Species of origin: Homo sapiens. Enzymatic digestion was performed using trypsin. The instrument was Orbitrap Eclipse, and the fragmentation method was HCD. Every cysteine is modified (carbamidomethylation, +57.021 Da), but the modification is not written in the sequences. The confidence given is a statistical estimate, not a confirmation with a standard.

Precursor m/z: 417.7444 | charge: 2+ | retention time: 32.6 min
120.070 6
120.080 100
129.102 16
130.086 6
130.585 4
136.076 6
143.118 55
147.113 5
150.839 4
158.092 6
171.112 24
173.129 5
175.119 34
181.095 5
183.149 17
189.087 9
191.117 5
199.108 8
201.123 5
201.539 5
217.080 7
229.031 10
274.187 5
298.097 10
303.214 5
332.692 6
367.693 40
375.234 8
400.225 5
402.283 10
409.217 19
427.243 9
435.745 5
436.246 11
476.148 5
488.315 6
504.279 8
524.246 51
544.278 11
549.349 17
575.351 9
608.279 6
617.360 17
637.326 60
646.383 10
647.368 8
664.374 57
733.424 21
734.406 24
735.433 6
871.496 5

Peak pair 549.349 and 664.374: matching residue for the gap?
Subtraction gives 115.025, which matches the residue mass of aspartate (D) (115.027).

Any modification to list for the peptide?
No, none to report.

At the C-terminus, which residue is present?
Arginine, symbol R.

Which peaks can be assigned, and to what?
- y1 +R, 175.119
- y2 +K, 303.214
- y3 +V, 402.283
- y4 +F, 549.349
- y5 +D, 664.374
- y5^2, 332.692
- b2 +GI, 171.112
- y1-NH3, 158.092
- a2, 143.118
- imm(F), 120.080

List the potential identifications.
1. GIDFVKR [95%]
Further peaks fit a co-eluting peptide: FACHSASLTVR (3+), giving y2 274.187, y3 375.234, y4 488.315, y5 575.351, y6 646.383